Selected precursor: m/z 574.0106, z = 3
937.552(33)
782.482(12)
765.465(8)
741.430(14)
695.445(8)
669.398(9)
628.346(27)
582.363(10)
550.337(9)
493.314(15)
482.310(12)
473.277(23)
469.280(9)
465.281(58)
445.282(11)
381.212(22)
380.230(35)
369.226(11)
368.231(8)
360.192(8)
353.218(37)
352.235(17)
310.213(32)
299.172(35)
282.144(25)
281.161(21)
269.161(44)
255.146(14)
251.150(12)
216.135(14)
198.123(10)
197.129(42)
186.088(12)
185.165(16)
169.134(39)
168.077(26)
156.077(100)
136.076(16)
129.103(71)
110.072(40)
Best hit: QGLVIGSKPVIYPVLH
How sure: almost certain, 99%
Other candidates: none
Elemental formula: C82H134N20O20 | Intensity explained: 77% | From protein: Intraflagellar transport protein 81 homolog (IFT81, Q8WYA0) | Residues: 88-103
Fragment annotation: y1+ (156.077) | y2+ (269.161) | y3+ (368.231) | y4+ (465.281) | y5+ (628.346) | y6+ (741.430) | y8+ (937.552) | y8++ (469.280) | b2+ (186.088) | b3+ (299.172) | y2-H2O+ (251.150) | b2-H2O+ (168.077) | b3-H2O+ (281.161) | b3-NH3+ (282.144) | b4-H2O+ (380.230) | b4-NH3+ (381.212) | b5-H2O+ (493.314) | b6-H2O+ (550.337) | b8-H2O+ (765.465) | int. PV-CO (169.134) | int. PV (197.129) | int. SK-H2O (198.123) | int. SK (216.135) | int. PVI (310.213) | int. YPV (360.192) | int. PVIY (473.277) | int. PVIYPV (669.398) | H immonium (110.072) | Y immonium (136.076)

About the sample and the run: Biological source: Homo sapiens. Fragmentation was carried out by HCD.